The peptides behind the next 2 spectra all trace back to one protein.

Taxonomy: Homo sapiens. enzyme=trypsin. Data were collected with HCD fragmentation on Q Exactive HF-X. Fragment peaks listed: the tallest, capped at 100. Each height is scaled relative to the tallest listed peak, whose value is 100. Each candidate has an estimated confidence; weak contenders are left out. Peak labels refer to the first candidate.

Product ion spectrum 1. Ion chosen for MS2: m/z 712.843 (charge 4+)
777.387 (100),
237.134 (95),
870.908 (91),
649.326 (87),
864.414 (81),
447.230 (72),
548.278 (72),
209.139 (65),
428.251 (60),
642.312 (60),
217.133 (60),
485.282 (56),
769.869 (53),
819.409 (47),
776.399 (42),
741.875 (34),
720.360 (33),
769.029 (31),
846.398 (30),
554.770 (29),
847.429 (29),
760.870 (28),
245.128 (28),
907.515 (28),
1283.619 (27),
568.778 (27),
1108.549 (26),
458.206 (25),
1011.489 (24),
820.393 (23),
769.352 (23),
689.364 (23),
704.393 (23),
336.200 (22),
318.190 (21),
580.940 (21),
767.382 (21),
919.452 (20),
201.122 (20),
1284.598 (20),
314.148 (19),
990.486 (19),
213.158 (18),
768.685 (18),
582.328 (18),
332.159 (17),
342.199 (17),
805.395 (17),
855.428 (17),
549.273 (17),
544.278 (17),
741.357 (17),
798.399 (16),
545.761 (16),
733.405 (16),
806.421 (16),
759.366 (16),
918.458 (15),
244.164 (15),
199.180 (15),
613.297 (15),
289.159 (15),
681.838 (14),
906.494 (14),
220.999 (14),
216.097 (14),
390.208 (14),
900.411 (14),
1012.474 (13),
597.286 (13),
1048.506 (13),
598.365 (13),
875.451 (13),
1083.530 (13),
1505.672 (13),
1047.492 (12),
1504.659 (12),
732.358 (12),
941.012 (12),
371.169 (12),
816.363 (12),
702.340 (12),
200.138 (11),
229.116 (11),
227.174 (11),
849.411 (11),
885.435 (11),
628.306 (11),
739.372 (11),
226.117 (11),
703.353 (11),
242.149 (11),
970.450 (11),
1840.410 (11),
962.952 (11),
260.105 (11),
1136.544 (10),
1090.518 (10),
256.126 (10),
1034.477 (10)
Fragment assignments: y3 at 289.159; y4 at 390.208; y5 at 447.230; y6 at 548.278; y7 at 649.326; y8 at 720.360; y9 at 777.387; y10 at 864.414; y11 at 1011.489; y12 at 1108.549; y12²⁺ at 554.770; b2 at 237.134; b3 at 336.200; b8 at 885.435; b10 at 1136.544; b10²⁺ at 568.778; b11 at 1283.619; b11²⁺ at 642.312; b13²⁺ at 741.357; b14²⁺ at 769.869; b15²⁺ at 819.409; b16²⁺ at 870.908; b16³⁺ at 580.940; b17²⁺ at 919.452; b17³⁺ at 613.297; b24³⁺ at 820.393; y8-H2O at 702.340; y9-H2O at 759.366; y10-H2O at 846.398; y12-H2O at 1090.518; y12-H2O²⁺ at 545.761; b3-H2O at 318.190; b12-H2O²⁺ at 681.838; b13-H2O²⁺ at 732.358; b14-H2O²⁺ at 760.870; a2 at 209.139; internal SGA at 216.097; internal FP-CO at 217.133; internal FP at 245.128; internal PTG at 256.126; internal GVC at 260.105; internal PFS-H2O at 314.148; internal PFS at 332.159; internal PTGVC at 458.206
Best hit: HVVFTAETHNFPTGVCPFSGATTGTGGR
Confidence: almost certain

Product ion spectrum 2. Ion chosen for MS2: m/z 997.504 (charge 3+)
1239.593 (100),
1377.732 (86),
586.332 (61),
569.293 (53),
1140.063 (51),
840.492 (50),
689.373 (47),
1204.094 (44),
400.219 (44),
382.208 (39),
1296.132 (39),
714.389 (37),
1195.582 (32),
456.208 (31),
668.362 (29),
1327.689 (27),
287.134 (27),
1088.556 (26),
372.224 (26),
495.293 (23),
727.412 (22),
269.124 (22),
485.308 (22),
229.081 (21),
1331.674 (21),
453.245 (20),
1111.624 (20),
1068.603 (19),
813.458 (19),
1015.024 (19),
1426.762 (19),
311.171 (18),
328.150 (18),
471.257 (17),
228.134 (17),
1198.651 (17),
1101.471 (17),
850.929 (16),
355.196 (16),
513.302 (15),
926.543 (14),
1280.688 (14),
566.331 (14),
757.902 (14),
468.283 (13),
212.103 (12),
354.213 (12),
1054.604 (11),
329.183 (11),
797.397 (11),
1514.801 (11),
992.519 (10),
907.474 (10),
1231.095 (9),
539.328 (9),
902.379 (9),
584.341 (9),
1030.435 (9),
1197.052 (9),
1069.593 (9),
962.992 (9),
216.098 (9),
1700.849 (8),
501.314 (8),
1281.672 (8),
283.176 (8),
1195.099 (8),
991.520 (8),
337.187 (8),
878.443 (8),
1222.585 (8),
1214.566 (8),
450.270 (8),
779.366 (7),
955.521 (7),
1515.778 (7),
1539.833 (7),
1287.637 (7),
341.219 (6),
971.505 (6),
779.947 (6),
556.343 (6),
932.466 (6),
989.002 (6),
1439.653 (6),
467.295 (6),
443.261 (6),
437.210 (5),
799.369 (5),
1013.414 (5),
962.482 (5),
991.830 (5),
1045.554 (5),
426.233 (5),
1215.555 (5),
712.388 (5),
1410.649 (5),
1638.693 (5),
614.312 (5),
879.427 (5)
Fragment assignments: y4 at 501.314; y6 at 727.412; y7 at 840.492; y8 at 955.521; y9 at 1068.603; y11 at 1280.688; y12 at 1377.732; y12²⁺ at 689.373; y13 at 1514.801; y13²⁺ at 757.902; y15 at 1700.849; y15²⁺ at 850.929; y16²⁺ at 907.474; y17²⁺ at 971.505; y18²⁺ at 1015.024; y19²⁺ at 1088.556; y20²⁺ at 1140.063; y21²⁺ at 1204.094; y22²⁺ at 1239.593; y23²⁺ at 1296.132; y24²⁺ at 1331.674; b3 at 228.134; b4 at 329.183; b5 at 400.219; b6 at 513.302; b7 at 584.341; b8 at 712.388; b10 at 962.482; y17-NH3²⁺ at 962.992; y21-H2O²⁺ at 1195.099; y21-NH3²⁺ at 1195.582; y22-NH3²⁺ at 1231.095; y23-NH3²⁺ at 1287.637; b4-H2O at 311.171; b5-H2O at 382.208; b6-H2O at 495.293; b7-H2O at 566.331; b9-H2O at 797.397; a5 at 372.224; a6 at 485.308; a7 at 556.343; precursor-H2O³⁺ at 991.520; precursor-NH3³⁺ at 991.830; internal SQ at 216.098; internal GGTA at 287.134
Best hit: LGGTALAQCFSQLGEHPPDLDLPENLVR
Confidence: almost certain

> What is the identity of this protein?
Phosphoribosylformylglycinamidine synthase (PFAS, O15067).

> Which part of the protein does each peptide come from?
HVVFTAETHNFPTGVCPFSGATTGTGGR (303-330), LGGTALAQCFSQLGEHPPDLDLPENLVR (863-890).

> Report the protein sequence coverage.
The sequence coverage is 56 of 1338 residues, equal to 4%.